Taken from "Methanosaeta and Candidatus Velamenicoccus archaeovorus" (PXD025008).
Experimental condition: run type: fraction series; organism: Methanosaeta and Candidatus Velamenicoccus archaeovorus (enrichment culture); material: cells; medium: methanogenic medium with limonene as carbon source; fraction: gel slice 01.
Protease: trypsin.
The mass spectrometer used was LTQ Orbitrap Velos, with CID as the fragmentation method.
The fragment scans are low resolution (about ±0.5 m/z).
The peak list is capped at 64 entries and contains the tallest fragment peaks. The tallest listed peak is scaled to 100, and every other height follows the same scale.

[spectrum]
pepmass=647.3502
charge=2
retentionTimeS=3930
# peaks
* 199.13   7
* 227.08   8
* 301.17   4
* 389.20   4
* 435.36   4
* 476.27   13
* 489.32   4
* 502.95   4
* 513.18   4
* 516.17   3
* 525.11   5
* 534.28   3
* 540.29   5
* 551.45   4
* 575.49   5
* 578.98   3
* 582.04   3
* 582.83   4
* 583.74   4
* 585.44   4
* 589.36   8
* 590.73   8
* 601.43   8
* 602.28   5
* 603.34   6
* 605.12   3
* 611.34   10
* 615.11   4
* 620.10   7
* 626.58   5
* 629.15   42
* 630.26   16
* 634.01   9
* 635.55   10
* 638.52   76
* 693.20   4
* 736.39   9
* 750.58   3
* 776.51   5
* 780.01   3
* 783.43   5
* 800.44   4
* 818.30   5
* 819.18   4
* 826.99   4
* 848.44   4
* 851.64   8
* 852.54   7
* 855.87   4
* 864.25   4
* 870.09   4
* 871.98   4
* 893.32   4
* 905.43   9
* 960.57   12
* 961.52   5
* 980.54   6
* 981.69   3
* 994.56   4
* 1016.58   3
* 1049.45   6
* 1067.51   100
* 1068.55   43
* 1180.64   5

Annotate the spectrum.
a2 199.13
b2 227.08
y3 389.20
y4 476.27
y9++ 534.28
b5-H2O 540.29
y5 589.36
prec-H2O++ 638.52
y6 736.39
b7-H2O 800.44
b8 905.43
y8 980.54
y8 isotope 981.69
y9-H2O 1049.45
y9 1067.51
y9 isotope 1068.55
y10 1180.64

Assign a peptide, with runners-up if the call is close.
ILSEDFLSELK, probability 0.99

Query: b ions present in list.
b2 and b8.

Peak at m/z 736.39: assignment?
The signal at m/z 736.39 is annotated y6: the last 6 residues (FLSELK), charge 1+.

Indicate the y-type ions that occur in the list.
y3, y4, y5, y6, y8, y9 and y10.

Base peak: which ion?
The annotation at m/z 1067.51 is y9, which stands for the last 9 residues (SEDFLSELK), charge 1+.